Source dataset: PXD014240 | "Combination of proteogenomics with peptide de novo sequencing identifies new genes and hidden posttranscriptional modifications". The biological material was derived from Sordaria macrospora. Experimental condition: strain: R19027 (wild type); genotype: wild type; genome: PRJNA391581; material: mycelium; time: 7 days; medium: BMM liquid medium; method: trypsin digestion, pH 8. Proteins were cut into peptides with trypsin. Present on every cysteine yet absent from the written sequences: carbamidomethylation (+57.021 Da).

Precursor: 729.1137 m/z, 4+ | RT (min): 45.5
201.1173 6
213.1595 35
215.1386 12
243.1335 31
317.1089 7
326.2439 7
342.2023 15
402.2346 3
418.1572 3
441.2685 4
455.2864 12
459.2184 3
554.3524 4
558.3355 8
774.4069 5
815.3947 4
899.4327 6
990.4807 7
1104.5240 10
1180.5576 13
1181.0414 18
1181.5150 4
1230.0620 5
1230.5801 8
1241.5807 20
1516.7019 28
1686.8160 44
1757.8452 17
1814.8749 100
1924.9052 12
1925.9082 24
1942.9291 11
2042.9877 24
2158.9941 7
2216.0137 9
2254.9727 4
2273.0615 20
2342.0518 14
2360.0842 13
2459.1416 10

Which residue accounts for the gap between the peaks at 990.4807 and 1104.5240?
Measured gap 114.0433 versus residue mass 114.0429: a match to asparagine (N).

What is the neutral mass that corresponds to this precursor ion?
Applying (m/z − 1.00728) × 4 yields 2912.426 Da.

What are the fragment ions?
mz,ion
402.23,y4
558.34,y5
774.41,y7
990.48,y9
1104.52,y10
1241.58,y11
1516.70,y13
815.39,y14^2
1686.82,y15
1757.85,y16
1814.87,y17
1942.93,y18
2158.99,y20
2216.01,y21
2273.06,y22
2360.08,y23
1180.56,y23^2
2459.14,y24
1230.06,y24^2
213.16,b2
326.24,b3
455.29,b4
554.35,b5
899.43,y17-NH3^2
1924.91,y18-H2O
1925.91,y18-NH3
2342.05,y23-H2O
215.14,int LE-CO
243.13,int LE
317.11,int SGGD
342.20,int VLE
441.27,int VLEV

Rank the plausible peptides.
IVLEVSGGDTQGAGIFQHNSETDRPASK
ID confidence: near certain
Not ruled out: none